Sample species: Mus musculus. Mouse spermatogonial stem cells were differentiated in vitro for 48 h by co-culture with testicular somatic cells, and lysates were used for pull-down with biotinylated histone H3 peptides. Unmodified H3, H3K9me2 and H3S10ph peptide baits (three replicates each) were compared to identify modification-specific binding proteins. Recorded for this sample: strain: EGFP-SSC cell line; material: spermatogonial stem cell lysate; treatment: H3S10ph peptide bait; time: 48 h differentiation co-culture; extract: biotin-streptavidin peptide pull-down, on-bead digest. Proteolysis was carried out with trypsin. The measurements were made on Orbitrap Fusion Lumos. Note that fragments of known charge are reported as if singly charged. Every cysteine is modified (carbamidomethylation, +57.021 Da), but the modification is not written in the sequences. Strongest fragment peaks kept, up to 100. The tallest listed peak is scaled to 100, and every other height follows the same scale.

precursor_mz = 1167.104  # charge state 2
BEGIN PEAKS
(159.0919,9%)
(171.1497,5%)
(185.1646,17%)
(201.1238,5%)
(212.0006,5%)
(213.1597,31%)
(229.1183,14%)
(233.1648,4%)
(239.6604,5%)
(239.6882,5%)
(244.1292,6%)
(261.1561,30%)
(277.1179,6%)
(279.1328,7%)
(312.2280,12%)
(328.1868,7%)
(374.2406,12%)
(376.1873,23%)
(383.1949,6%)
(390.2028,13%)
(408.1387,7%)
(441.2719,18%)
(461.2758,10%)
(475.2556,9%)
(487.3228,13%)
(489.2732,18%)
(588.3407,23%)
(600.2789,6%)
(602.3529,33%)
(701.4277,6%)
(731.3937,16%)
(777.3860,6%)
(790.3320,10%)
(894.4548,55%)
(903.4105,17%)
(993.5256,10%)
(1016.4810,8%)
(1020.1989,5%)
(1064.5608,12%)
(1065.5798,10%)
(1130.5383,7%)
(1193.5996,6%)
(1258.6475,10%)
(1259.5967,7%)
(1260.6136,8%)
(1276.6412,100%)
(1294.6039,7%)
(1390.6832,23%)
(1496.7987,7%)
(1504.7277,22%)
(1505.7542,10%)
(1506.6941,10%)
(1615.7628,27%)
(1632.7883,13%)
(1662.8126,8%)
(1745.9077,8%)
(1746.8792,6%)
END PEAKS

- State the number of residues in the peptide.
  20 amino acid residues.

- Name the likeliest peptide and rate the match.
  IVVEFLQNNPDAVYEDLINK, 0.99

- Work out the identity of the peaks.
  * 261.1561 = y_2
* 374.2406 = y_3
* 487.3228 = y_4
* 602.3529 = y_5
* 731.3937 = y_6
* 894.4548 = y_7
* 993.5256 = y_8
* 1064.5608 = y_9
* 1276.6412 = y_11
* 1390.6832 = y_12
* 1504.7277 = y_13
* 1632.7883 = y_14
* 213.1597 = b_2
* 312.2280 = b_3
* 441.2719 = b_4
* 588.3407 = b_5
* 701.4277 = b_6
* 244.1292 = y_2-17
* 1615.7628 = y_14-17
* 185.1646 = a_2
* 201.1238 = internal-VE-28
* 229.1183 = internal-VE
* 277.1179 = internal-EF
* 328.1868 = internal-VVE
* 376.1873 = internal-VEF
* 383.1949 = internal-PDAV
* 390.2028 = internal-EFL
* 408.1387 = internal-YED
* 475.2556 = internal-VVEF
* 489.2732 = internal-VEFL

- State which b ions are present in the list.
  b2, b3, b4, b5 and b6.

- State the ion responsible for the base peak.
  The ion y_11 accounts for m/z 1276.6412: the last 11 residues (PDAVYEDLINK), charge 1+.